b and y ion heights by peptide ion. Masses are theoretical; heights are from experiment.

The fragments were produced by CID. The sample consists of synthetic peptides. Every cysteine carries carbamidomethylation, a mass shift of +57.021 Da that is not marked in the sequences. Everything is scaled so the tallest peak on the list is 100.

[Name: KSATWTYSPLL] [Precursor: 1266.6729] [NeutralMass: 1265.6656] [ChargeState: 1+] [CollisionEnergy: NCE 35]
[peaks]
429.271 | 2 "y4"
574.298 | 8 "b5"
592.334 | 1 "y5"
675.346 | 10 "b6"
693.382 | 1 "y6"
838.409 | 39 "b7"
879.461 | 8 "y7"
925.441 | 100 "b8"
980.509 | 2 "y8"
1022.494 | 5 "b9"
1135.578 | 58 "b10"
1138.578 | 3 "y10"

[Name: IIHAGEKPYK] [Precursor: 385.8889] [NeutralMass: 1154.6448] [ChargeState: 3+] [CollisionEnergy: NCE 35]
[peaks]
147.113 | 1 "y1"
227.175 | 6 "b2"
311.171 | 5 "b6^2"
361.198 | 2 "y6^2"
364.234 | 4 "b3"
375.219 | 3 "b7^2"
396.716 | 5 "y7^2"
407.229 | 4 "y3"
435.271 | 2 "b4"
465.246 | 100 "y8^2"
492.293 | 3 "b5"
505.277 | 5 "b9^2"
521.788 | 29 "y9^2"
535.324 | 1 "y4"
621.336 | 2 "b6"
721.388 | 2 "y6"
792.425 | 2 "y7"

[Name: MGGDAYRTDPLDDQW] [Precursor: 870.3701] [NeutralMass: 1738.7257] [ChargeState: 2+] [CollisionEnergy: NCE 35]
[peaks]
333.156 | 3 "y2"
361.118 | 3 "b4"
432.155 | 2 "b5"
448.183 | 4 "y3"
563.210 | 3 "y4"
589.269 | 2 "b11^2"
595.218 | 3 "b6"
646.782 | 9 "b12^2"
676.294 | 2 "y5"
704.296 | 10 "b13^2"
747.828 | 1 "y12^2"
751.319 | 14 "b7"
768.325 | 100 "b14^2"
773.346 | 61 "y6"
776.339 | 5 "y13^2"
804.850 | 3 "y14^2"
852.367 | 22 "b8"
888.373 | 5 "y7"
967.394 | 76 "b9"
989.421 | 5 "y8"
1064.447 | 3 "b10"
1145.522 | 9 "y9"
1177.531 | 24 "b11"
1292.558 | 23 "b12"
1308.585 | 5 "y10"
1379.623 | 4 "y11"
1407.584 | 15 "b13"
1535.643 | 2 "b14"

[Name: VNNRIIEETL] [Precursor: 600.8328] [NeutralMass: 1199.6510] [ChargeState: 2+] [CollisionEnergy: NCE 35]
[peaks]
233.150 | 20 "y2"
362.192 | 7 "y3"
420.240 | 1 "b7^2"
437.256 | 1 "y7^2"
484.263 | 23 "b4"
491.235 | 21 "y4"
494.277 | 2 "y8^2"
535.285 | 100 "b9^2"
551.299 | 2 "y9^2"
710.431 | 57 "b6"
717.403 | 3 "y6"
839.473 | 28 "b7"
968.516 | 45 "b8"
987.547 | 2 "y8"
1069.564 | 7 "b9"

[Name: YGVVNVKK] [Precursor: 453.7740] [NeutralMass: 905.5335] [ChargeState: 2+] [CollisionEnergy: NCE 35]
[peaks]
147.113 | 14 "y1"
221.092 | 46 "b2"
244.663 | 2 "y4^2"
275.208 | 23 "y2"
294.197 | 2 "y5^2"
320.160 | 31 "b3"
343.732 | 32 "y6^2"
372.242 | 26 "y7^2"
374.276 | 14 "y3"
380.721 | 2 "b7^2"
419.229 | 9 "b4"
488.319 | 42 "y4"
533.272 | 6 "b5"
587.388 | 100 "y5"
632.340 | 13 "b6"
686.456 | 37 "y6"
743.477 | 43 "y7"
760.435 | 12 "b7"

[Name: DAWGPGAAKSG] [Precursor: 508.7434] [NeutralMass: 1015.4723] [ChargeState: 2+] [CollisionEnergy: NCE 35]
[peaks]
163.071 | 10 "y2"
187.071 | 12 "b2"
217.124 | 10 "y5^2"
291.166 | 16 "y3"
294.161 | 4 "y7^2"
362.203 | 24 "y4"
373.151 | 26 "b3"
415.711 | 77 "y9^2"
427.711 | 10 "b9^2"
430.172 | 49 "b4"
433.241 | 8 "y5"
451.230 | 11 "y10^2"
471.227 | 44 "b10^2"
490.262 | 27 "y6"
527.225 | 2 "b5"
584.246 | 4 "b6"
587.315 | 62 "y7"
644.336 | 100 "y8"
655.283 | 28 "b7"
726.321 | 26 "b8"
830.416 | 18 "y9"
854.416 | 39 "b9"